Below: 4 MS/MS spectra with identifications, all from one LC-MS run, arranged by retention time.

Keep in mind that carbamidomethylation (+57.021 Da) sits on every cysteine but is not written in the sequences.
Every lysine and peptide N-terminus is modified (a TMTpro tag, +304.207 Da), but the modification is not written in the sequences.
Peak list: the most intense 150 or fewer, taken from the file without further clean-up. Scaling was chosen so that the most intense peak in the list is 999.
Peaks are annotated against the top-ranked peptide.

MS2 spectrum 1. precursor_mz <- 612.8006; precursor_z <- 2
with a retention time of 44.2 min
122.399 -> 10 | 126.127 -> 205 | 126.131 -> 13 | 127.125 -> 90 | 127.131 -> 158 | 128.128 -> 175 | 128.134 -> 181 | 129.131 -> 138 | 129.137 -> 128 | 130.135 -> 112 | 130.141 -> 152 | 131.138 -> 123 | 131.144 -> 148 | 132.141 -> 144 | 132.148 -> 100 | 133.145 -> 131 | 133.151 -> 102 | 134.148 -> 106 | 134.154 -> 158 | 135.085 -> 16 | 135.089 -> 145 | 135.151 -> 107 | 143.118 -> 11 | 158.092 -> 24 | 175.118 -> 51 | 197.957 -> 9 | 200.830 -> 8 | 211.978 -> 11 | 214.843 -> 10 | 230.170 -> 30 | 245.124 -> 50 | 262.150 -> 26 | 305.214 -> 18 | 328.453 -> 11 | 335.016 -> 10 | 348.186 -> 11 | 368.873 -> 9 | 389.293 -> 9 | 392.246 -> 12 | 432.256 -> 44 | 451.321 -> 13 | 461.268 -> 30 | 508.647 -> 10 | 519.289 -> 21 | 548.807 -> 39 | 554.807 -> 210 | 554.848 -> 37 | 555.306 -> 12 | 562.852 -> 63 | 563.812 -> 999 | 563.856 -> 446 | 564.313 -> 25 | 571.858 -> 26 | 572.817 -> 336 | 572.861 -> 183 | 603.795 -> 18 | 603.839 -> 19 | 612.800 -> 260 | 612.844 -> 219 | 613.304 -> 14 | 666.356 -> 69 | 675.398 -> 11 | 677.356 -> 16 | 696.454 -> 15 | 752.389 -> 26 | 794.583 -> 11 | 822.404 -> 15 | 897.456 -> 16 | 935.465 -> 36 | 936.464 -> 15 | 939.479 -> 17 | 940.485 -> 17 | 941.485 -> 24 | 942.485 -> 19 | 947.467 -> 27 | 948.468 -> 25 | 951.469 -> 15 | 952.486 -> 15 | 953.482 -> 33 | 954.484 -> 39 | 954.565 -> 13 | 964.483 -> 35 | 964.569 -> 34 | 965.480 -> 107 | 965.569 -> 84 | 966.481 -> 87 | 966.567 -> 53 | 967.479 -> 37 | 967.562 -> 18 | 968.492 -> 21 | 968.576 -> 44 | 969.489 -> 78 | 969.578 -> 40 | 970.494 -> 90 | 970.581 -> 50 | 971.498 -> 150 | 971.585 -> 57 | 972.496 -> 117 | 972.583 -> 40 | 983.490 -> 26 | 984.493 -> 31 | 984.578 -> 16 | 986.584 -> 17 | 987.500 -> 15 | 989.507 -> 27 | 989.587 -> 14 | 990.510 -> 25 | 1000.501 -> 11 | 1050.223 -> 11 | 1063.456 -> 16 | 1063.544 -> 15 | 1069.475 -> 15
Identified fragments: 126.127 tag reporter, 126.131 tag reporter, 127.125 tag reporter, 127.131 tag reporter, 128.128 tag reporter, 128.134 tag reporter, 129.131 tag reporter, 129.137 tag reporter, 130.135 tag reporter, 130.141 tag reporter, 131.138 tag reporter, 131.144 tag reporter, 132.141 tag reporter, 132.148 tag reporter, 133.145 tag reporter, 133.151 tag reporter, 134.148 tag reporter, 134.154 tag reporter, 135.151 tag reporter, 158.092 y1-NH3+, 175.118 y1+, 245.124 y2-NH3+, 262.150 y2+, 305.214 intact tag, 392.246 b1+, 432.256 y4+, 461.268 b2-H3PO4+, 519.289 y5+, 563.812 prec-H3PO4++, 564.313 prec-H3PO4++ iso1, 603.795 prec-H2O++, 612.800 prec++, 613.304 prec++ iso1, 666.356 y6+, 752.389 b5-H3PO4+
Peptide call: SS[+79.9663]FSGISR
Certainty: strong
Not ruled out: S[+79.9663]SFSGISR - very weak
The doubt is over which residue is modified.
Precursor error: -0.5 ppm
Organism: Homo sapiens

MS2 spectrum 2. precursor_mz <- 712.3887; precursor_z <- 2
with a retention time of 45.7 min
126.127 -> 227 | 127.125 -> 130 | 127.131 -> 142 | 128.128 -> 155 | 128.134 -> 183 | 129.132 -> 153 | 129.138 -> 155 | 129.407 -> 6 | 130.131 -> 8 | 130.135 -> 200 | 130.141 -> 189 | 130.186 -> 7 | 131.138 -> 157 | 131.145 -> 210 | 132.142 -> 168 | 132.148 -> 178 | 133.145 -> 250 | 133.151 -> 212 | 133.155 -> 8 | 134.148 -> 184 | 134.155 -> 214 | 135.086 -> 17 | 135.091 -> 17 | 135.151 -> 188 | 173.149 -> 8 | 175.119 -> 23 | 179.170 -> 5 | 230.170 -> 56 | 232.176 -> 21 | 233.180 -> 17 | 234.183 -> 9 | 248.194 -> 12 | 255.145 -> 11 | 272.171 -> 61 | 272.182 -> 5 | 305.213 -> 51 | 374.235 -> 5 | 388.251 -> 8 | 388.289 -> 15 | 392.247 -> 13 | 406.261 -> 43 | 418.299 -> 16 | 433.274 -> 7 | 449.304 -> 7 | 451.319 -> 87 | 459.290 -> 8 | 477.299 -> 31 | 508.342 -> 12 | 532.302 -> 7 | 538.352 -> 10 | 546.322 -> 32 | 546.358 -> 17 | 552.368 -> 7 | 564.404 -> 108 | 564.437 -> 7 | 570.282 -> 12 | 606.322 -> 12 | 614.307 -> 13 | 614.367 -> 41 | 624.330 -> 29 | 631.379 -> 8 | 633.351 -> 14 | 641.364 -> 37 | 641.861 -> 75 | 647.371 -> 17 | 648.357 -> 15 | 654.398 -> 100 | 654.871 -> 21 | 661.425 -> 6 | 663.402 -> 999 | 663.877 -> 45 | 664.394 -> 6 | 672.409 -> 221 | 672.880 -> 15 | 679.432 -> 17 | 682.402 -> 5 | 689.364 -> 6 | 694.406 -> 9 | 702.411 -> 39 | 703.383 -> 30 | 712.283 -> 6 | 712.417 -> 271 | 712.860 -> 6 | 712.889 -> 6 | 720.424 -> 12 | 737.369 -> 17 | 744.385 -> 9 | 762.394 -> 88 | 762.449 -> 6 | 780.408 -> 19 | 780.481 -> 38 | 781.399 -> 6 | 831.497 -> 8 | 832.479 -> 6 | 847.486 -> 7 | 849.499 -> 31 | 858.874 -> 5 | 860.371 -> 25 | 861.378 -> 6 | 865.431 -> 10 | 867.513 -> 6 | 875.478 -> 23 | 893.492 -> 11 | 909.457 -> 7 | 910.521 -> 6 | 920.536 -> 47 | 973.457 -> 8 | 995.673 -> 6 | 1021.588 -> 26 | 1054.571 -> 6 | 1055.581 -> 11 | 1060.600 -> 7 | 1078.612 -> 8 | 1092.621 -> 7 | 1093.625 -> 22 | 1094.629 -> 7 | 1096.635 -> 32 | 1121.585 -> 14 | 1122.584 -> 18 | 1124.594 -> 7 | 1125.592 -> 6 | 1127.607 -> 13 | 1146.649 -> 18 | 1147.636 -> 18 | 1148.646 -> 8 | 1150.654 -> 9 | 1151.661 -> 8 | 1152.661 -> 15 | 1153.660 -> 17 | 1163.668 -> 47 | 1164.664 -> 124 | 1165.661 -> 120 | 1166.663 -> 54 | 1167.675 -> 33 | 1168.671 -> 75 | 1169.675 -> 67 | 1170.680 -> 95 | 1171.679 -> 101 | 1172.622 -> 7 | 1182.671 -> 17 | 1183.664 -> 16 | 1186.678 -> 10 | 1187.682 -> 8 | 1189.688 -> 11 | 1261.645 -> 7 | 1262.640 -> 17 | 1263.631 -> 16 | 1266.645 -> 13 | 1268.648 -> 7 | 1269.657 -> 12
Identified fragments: 126.127 tag reporter, 127.125 tag reporter, 127.131 tag reporter, 128.128 tag reporter, 128.134 tag reporter, 129.132 tag reporter, 129.138 tag reporter, 130.131 tag reporter, 130.135 tag reporter, 130.141 tag reporter, 131.138 tag reporter, 131.145 tag reporter, 132.142 tag reporter, 132.148 tag reporter, 133.145 tag reporter, 133.151 tag reporter, 133.155 tag reporter, 134.148 tag reporter, 134.155 tag reporter, 135.151 tag reporter, 305.213 intact tag, 406.261 b1+, 449.304 a2+, 451.319 y1+, 459.290 b2-H2O+, 477.299 b2+, 546.322 b3-H3PO4+, 564.404 y2+, 647.371 b4-H3PO4+, 661.425 y3-H2O+, 663.402 prec-H3PO4++, 679.432 y3+, 703.383 prec-H2O++, 762.394 b5-H3PO4+, 780.481 y4+, 849.499 y5-H3PO4+, 860.371 b5+, 861.378 b5+ iso1, 875.478 b6-H3PO4+, 920.536 y6-H3PO4+, 973.457 b6+
Peptide call: TAS[+79.9663]TDLK
Certainty: strong
Not ruled out: none found
Precursor error: +0.8 ppm
Organism: Homo sapiens

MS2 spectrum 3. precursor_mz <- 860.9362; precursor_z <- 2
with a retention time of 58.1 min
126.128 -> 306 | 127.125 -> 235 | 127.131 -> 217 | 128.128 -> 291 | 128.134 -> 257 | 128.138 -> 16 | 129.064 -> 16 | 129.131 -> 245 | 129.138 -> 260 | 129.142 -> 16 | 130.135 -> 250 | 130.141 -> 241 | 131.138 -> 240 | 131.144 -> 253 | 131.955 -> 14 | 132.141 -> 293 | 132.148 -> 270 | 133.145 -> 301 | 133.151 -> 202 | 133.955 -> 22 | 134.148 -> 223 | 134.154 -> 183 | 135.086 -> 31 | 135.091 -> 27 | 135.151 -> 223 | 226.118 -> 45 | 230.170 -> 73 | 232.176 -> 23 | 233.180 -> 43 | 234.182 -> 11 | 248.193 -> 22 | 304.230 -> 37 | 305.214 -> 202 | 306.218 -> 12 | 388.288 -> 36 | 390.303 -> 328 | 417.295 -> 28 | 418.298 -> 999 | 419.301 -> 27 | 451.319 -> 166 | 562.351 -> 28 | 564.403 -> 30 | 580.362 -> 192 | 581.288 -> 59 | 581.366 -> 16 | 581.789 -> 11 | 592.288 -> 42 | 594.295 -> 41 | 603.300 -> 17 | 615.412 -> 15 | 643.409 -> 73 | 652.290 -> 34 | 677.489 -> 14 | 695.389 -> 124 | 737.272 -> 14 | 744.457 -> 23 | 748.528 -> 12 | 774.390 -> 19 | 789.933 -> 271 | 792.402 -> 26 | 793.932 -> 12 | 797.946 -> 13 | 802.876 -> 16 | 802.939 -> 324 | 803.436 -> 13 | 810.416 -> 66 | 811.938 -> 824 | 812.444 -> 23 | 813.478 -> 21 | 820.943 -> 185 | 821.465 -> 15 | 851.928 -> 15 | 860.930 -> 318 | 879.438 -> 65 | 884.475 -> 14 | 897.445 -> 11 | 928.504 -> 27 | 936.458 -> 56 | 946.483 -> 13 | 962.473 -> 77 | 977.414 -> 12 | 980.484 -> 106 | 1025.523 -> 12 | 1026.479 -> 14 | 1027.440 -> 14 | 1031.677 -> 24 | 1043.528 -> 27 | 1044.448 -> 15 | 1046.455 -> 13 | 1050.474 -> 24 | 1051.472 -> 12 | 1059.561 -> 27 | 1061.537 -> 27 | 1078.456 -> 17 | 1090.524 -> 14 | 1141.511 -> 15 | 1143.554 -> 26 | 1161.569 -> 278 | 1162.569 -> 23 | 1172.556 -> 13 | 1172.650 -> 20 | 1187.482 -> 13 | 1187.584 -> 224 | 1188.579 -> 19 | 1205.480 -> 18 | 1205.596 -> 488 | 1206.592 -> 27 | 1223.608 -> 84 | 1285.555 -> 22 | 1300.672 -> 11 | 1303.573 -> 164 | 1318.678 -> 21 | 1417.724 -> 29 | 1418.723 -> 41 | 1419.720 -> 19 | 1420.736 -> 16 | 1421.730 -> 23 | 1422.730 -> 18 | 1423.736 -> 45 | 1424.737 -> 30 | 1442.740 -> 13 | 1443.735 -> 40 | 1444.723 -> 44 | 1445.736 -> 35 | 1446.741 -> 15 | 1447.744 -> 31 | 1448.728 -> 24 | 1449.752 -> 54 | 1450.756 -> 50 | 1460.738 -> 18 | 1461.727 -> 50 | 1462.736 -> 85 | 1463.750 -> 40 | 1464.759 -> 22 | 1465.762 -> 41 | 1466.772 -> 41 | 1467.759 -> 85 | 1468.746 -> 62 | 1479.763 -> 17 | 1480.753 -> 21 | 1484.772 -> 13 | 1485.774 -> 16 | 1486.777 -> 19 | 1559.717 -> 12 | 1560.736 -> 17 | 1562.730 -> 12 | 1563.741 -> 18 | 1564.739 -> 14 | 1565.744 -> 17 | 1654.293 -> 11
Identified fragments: 126.128 tag reporter, 127.125 tag reporter, 127.131 tag reporter, 128.128 tag reporter, 128.134 tag reporter, 128.138 tag reporter, 129.131 tag reporter, 129.138 tag reporter, 129.142 tag reporter, 130.135 tag reporter, 130.141 tag reporter, 131.138 tag reporter, 131.144 tag reporter, 132.141 tag reporter, 132.148 tag reporter, 133.145 tag reporter, 133.151 tag reporter, 134.148 tag reporter, 134.154 tag reporter, 135.151 tag reporter, 226.118 internal PQ, 305.214 intact tag, 306.218 intact tag iso1, 390.303 a1+, 418.298 b1+, 419.301 b1+ iso1, 451.319 y1+, 562.351 y2-H2O+, 580.362 y2+, 581.366 y2+ iso1, 603.300 y8-H3PO4++, 615.412 a3+, 643.409 b3+, 652.290 y8++, 695.389 y3+, 744.457 b4+, 792.402 y4-H2O+, 810.416 y4+, 813.478 b5-H3PO4+, 851.928 prec-H2O++, 860.930 prec++, 879.438 y5-H3PO4+, 928.504 b6-H3PO4+, 977.414 y5+, 980.484 y6-H3PO4+, 1026.479 b6+, 1043.528 b7-H3PO4+, 1078.456 y6+, 1141.511 b7+, 1205.596 y8-H3PO4+, 1206.592 y8-H3PO4+ iso1, 1285.555 y8-H2O+, 1303.573 y8+
Peptide call: LPQTS[+79.9663]DDEK
Certainty: very strong
Not ruled out: none found
Precursor error: +0.1 ppm
Organism: Homo sapiens

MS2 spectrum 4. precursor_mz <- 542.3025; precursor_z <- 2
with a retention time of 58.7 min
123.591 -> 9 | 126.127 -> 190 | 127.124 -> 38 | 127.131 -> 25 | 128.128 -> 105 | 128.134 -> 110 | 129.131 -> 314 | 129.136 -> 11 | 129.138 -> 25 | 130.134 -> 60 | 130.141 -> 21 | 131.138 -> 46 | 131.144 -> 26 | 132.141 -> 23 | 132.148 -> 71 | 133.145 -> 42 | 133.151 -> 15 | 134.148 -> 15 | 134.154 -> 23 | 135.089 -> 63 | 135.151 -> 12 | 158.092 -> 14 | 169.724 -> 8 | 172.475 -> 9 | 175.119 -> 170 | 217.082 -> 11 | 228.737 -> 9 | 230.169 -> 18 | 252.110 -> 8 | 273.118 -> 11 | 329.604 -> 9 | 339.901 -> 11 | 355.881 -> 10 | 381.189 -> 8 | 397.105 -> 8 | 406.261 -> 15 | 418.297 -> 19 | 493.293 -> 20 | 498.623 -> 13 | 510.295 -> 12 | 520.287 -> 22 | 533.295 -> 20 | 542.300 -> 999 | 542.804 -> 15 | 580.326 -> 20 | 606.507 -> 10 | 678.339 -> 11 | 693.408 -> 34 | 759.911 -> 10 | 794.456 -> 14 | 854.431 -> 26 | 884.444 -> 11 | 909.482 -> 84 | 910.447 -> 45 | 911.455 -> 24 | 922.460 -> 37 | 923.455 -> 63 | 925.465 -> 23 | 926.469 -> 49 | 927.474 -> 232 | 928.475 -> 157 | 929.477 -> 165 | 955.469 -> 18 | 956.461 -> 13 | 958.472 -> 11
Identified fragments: 126.127 tag reporter, 127.124 tag reporter, 127.131 tag reporter, 128.128 tag reporter, 128.134 tag reporter, 129.131 tag reporter, 129.136 tag reporter, 129.138 tag reporter, 130.134 tag reporter, 130.141 tag reporter, 131.138 tag reporter, 131.144 tag reporter, 132.141 tag reporter, 132.148 tag reporter, 133.145 tag reporter, 133.151 tag reporter, 134.148 tag reporter, 134.154 tag reporter, 135.151 tag reporter, 158.092 y1-NH3+, 175.119 y1+, 273.118 y2-NH3+, 406.261 b1+, 493.293 b2+, 533.295 prec-H2O++, 542.300 prec++, 542.804 prec++ iso1, 580.326 b3+, 678.339 y6+, 693.408 b4+, 794.456 b5+, 909.482 b6+
Peptide call: TSSLTDR
Certainty: very strong
Not ruled out: none found
Precursor error: +1.1 ppm
Organism: Homo sapiens

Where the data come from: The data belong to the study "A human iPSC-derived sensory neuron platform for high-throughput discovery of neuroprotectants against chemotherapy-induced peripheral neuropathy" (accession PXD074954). Sample origin: Homo sapiens. Sample conditions: run type: fraction series; extract: Fe-NTA phosphopeptide enrichment; fraction: 6. The peptides result from digestion with trypsin. Data were collected with HCD fragmentation on Orbitrap Ascend.